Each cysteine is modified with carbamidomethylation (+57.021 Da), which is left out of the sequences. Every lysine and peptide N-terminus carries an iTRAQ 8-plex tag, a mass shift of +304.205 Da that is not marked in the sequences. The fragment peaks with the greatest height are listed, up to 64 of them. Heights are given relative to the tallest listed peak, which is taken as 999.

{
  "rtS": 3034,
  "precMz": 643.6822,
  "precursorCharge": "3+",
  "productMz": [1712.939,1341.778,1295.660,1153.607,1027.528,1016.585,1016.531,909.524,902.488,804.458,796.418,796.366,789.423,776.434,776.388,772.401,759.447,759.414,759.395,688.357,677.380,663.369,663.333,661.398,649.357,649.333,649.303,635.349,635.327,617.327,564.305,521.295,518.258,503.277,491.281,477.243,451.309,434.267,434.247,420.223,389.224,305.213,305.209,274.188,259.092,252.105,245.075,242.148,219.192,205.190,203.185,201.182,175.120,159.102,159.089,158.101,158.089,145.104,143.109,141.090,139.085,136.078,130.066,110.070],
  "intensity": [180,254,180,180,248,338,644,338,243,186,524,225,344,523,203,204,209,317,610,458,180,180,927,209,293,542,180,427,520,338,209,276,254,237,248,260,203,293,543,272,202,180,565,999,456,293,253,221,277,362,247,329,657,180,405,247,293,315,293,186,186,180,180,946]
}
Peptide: DGWIHNLQLLMER
Confidence: high, 90%
Modified residues: only the fixed ones | Formula: C79[13C]7H137N24[15N]O23S | Monoisotopic mass: 1928.0245 Da | Bond coverage: 5 of 12 | From protein: Rap-GAP domain-containing protein (TSC2, A0ABI7W984) | Taxon: Felis catus | Observed mass: 1928.025 Da | Residues whose order the peaks leave open: D1-W3, H5-N6, Q8-E12
Peak identities: 110.070 is H immonium | 175.120 is y(1) | 305.213 is cleaved tag | 635.349 is a(3) | 663.333 is b(3) | 772.401 is y(6)-NH3 | 776.434 is b(4) | 789.423 is y(6) | 1027.528 is b(6) | 1153.607 is y(9)

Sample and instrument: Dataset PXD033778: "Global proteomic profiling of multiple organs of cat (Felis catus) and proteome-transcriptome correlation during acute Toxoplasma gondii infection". Sample source (organism): Felis catus. Sample details: time: 7 days post-infection. Digestion of the proteins employed trypsin. Acquisition instrument: TripleTOF 5600.